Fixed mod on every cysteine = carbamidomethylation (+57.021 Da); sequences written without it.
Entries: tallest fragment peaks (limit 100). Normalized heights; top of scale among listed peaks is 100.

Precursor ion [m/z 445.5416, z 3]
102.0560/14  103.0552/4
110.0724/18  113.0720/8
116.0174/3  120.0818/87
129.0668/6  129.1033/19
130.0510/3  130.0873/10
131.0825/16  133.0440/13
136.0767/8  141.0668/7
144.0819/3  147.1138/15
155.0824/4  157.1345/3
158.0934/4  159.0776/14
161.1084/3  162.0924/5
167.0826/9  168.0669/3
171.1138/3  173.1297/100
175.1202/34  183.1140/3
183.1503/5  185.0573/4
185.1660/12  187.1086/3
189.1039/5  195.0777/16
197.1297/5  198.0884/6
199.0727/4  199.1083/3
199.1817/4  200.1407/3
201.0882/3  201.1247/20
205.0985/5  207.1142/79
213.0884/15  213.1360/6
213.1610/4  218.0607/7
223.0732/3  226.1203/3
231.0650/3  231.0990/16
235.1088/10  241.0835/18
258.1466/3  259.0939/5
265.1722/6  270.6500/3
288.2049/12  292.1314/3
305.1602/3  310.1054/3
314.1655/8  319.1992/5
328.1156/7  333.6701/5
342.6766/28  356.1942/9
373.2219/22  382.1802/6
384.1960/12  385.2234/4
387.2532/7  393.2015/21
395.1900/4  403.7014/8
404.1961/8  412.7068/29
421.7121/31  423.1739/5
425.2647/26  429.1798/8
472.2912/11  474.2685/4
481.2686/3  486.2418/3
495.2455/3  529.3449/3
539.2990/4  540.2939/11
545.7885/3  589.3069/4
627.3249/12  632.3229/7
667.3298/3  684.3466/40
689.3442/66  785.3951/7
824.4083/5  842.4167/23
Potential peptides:
1) EESFGTGSDHIR | 98%
Modifications: none; Elemental formula: C55H83N17O22; Calculated mass: 1333.5899 Da; Matched intensity: 53%; Bond coverage: 10 of 11; Precursor neutral mass: 1333.603 Da
Labelled peaks: 175.12 = y1 | 288.20 = y2 | 425.26 = y3 | 213.14 = y3++ | 540.29 = y4 | 270.65 = y4++ | 627.32 = y5 | 314.17 = y5++ | 684.35 = y6 | 342.68 = y6++ | 785.40 = y7 | 393.20 = y7++ | 842.42 = y8 | 421.71 = y8++ | 495.25 = y9++ | 259.09 = b2 | 158.09 = y1-NH3 | 305.16 = y5-H2O++ | 333.67 = y6-H2O++ | 384.20 = y7-H2O++ | 824.41 = y8-H2O | 412.71 = y8-H2O++ | 486.24 = y9-H2O++ | 241.08 = b2-H2O | 328.12 = b3-H2O | 102.06 = a1 | 231.10 = a2 | 131.08 = int. GT-CO | 141.07 = int. GT-H2O | 159.08 = int. GT | 205.10 = int. FG | 207.11 = int. SF-CO | 235.11 = int. SF | 292.13 = int. SFG | 110.07 = imm. H | 120.08 = imm. F

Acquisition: This sample is of Homo sapiens origin. Spectra were acquired by HCD fragmentation.